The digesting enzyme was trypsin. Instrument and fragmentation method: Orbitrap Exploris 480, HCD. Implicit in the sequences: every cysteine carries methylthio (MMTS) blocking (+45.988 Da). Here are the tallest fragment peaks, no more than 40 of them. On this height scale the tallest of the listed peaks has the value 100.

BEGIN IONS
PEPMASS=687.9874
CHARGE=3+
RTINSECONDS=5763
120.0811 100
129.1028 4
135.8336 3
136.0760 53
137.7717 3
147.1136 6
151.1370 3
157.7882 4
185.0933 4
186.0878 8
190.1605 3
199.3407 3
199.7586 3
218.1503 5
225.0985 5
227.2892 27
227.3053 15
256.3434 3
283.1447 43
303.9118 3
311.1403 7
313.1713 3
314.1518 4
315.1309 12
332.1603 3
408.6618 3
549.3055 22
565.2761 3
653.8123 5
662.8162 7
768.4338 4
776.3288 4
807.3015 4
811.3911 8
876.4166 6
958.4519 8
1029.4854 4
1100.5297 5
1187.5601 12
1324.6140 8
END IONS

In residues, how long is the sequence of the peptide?
18 residues.

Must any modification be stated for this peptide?
No, there is none to report.

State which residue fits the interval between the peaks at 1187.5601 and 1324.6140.
The gap amounts to 137.0539; the matching residue is histidine (H) at residue mass 137.0589.

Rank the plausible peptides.
1. FYNAEIHSAAFCLPSFAK (confident)

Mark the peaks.
ion	m/z
immonium F	120.0811
y1-H2O	129.1028
immonium Y	136.0760
y1	147.1136
int(PS)	185.0933
int(NA)	186.0878
y2	218.1503
int(HS)	225.0985
a2	283.1447
b2	311.1403
int(PSF-H2O)	314.1518
int(NAE)	315.1309
int(PSF)	332.1603
y5	549.3055
y12-H2O++	653.8123
y12++	662.8162
y7	811.3911
y16++	876.4166
y8	958.4519
y9	1029.4854
y10	1100.5297
y11	1187.5601
y12	1324.6140

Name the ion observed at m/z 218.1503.
The peak at m/z 218.1503 is assigned to y2, which represents the last 2 residues (AK), charge 1+.

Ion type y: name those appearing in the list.
y1, y2, y5, y7, y8, y9, y10, y11, y12 and y16.

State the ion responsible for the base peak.
The peak at m/z 120.0811 is assigned to immonium F, which represents the immonium ion of phenylalanine.